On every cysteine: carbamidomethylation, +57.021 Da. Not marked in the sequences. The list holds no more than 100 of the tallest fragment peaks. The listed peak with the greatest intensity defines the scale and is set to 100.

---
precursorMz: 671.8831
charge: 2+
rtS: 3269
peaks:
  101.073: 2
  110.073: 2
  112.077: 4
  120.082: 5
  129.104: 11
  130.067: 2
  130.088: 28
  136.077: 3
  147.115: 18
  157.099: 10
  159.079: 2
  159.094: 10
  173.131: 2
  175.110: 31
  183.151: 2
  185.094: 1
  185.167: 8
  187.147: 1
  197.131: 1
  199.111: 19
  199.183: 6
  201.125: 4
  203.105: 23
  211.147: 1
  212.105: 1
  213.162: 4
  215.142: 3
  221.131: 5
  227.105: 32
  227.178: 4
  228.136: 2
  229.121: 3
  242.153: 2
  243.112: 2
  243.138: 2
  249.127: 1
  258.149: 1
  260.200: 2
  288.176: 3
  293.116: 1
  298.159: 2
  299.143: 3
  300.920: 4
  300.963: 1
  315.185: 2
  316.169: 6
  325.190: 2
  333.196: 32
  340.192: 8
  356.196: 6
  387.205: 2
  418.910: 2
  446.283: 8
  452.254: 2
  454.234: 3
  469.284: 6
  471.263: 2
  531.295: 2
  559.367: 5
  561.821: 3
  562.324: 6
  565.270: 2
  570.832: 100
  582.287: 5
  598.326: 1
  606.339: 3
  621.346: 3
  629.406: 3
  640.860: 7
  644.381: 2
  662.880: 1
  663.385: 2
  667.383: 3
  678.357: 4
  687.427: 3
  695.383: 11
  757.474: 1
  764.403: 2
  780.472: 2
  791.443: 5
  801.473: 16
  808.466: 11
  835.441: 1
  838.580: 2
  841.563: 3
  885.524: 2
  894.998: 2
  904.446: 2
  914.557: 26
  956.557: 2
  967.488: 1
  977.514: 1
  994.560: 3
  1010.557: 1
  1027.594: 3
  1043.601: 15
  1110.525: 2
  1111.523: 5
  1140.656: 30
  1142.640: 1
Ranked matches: {"TTPELNQLIWK": "99%"}
Modifications: none
Theoretical neutral mass: 1341.7293 Da
Error: +16.7 ppm
Intensity explained: 73%
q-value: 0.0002
Source protein: ClbS/DfsB family four-helix bundle protein (RAK27_03565, A0AAW9K2P7)
Location: 84-94
Taxon: Carnobacterium maltaromaticum
Observed mass: 1341.752 Da
Order not shown by the fragments: none
Assignments: 570.832 (y9++); 227.105 (int PE); 333.196 (y2); 175.110 (a2); 1140.656 (y9); 130.088 (y1-NH3); 914.557 (y7); 203.105 (b2); 199.111 (int TP); 147.115 (y1); 801.473 (y6); 1043.601 (y8); 695.383 (int PELNQL); 129.104 (y1-H2O); 159.094 (imm(W)); 446.283 (y3); 340.192 (int PEL); 316.169 (y2-NH3); 469.284 (int LNQL); 356.196 (int LNQ); 562.324 (y9-NH3++); 199.183 (int LI-CO); 559.367 (y4); 227.178 (int LI); 561.821 (y9-H2O++); 454.234 (int PELN); 215.142 (int EL-CO); 687.427 (y5); 242.153 (int QL); 243.112 (int NQ); 243.138 (int EL); 101.073 (imm(Q)); 315.185 (y2-H2O); 228.136 (int LN); 663.385 (parent-H2O++ isotope); 662.880 (parent-H2O++); 185.094 (b2-H2O); 1010.557 (b9)

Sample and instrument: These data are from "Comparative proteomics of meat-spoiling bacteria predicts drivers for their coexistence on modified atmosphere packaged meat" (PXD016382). Conditions of this sample: material: bacterial cells; medium: meat simulation medium; time: exponential growth phase. Protein cleavage by trypsin. Spectra from Q Exactive HF-X, fragmentation method HCD.